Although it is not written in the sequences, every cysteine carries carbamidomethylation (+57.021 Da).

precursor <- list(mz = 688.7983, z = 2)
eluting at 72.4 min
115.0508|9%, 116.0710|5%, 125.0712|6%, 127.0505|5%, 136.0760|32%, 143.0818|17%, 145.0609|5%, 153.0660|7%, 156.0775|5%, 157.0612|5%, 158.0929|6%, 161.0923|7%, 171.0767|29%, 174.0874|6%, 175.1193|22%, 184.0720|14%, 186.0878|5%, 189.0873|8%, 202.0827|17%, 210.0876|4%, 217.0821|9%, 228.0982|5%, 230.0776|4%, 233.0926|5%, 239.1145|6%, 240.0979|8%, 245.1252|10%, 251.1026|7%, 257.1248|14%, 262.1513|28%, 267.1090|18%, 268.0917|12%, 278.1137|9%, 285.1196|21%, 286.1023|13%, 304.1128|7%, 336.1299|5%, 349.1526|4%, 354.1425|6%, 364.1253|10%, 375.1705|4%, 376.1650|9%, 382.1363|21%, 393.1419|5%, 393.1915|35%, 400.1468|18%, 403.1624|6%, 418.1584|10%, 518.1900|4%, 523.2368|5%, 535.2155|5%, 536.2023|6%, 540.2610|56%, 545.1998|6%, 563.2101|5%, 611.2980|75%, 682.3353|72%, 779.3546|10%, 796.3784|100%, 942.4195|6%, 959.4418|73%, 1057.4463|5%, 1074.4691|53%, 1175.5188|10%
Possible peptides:
1. GGSTDYNAAFMSR: firm, 99%
Modified residues: none
Monoisotopic mass: 1375.5827 Da
Precursor error: -0.4 ppm
Intensity explained: 83%
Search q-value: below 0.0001
Measured neutral mass: 1375.582 Da
Order taken from the database: none
Fragment matches:
796.3784 y7
611.2980 y5
959.4418 y8
682.3353 y6
540.2610 y4
1074.4691 y9
393.1915 y3
136.0760 immonium Y
171.0767 int ST-H2O
262.1513 y2
175.1193 y1
285.1196 b4-H2O
400.1468 b5-H2O
202.0827 b3
143.0818 int AA
184.0720 b3-H2O
257.1248 int NAA
286.1023 int STD-H2O
779.3546 y7-NH3
245.1252 y2-NH3
418.1584 b5
1175.5188 y10
217.0821 int TD
376.1650 y3-NH3
278.1137 int YN
115.0508 b2
189.0873 int ST
304.1128 int STD
161.0923 int ST-CO
158.0929 y1-NH3
942.4195 y8-NH3
174.0874 a3
523.2368 y4-NH3
127.0505 int GS-H2O
1057.4463 y9-NH3
186.0878 int NA
563.2101 b6-H2O
145.0609 int GS
393.1419 int DYN
349.1526 int YNA

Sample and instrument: Protein digestion was performed with trypsin. The mass spectrometer used was Q Exactive HF, with HCD as the fragmentation method.